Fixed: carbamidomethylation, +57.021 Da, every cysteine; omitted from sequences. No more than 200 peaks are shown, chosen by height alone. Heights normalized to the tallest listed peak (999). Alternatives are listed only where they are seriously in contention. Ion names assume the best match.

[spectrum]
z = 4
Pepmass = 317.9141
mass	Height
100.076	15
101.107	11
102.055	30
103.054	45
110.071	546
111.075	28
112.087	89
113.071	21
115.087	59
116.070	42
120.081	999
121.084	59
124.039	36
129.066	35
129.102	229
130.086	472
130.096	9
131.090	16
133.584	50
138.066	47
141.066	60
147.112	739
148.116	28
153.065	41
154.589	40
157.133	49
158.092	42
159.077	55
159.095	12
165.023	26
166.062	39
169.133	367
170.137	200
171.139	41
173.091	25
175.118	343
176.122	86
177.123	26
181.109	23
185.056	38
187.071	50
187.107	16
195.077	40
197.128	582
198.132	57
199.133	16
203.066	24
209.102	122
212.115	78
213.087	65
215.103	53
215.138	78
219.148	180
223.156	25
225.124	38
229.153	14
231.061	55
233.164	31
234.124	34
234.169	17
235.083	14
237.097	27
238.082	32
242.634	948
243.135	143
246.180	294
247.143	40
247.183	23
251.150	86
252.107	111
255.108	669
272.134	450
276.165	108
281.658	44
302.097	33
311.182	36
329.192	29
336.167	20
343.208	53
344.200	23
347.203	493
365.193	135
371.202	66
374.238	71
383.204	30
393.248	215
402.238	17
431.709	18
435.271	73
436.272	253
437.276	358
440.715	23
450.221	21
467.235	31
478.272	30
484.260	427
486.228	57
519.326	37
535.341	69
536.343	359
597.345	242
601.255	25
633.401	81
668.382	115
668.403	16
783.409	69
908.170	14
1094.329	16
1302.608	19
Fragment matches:
175.118  y1
276.165  y2
347.203  y3
484.260  y4
242.634  y4²⁺
597.345  y5
668.382  y6
783.409  y7
272.134  b2
371.202  b3
486.228  b4
601.255  b5
158.092  y1-NH3
329.192  y3-H2O
467.235  y4-NH3
383.204  y7-H2O²⁺
440.715  y8-H2O²⁺
255.108  b2-NH3
343.208  a3
302.097  internal DDA
110.071  immonium H
112.087  immonium R-NH3
111.075  immonium H 13C
159.095  y1-NH3 13C
176.122  y1 13C
177.123  y1 13C2
243.135  y4²⁺ 13C
Putative peptide: DRVDDALHATR
ID confidence: very strong, 99%
Also possible: none
Chemical formula: C51H85N19O19; Calculated monoisotopic mass: 1267.6269 Da; Precursor mass error: +0.3 ppm; Explained intensity: 39%; Bond coverage: 9 of 10; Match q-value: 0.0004

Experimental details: The peptides come from proteins digested with trypsin. Acquisition instrument: Q Exactive. Processing: isotope clusters collapsed and converted to charge 1; other peaks left as measured.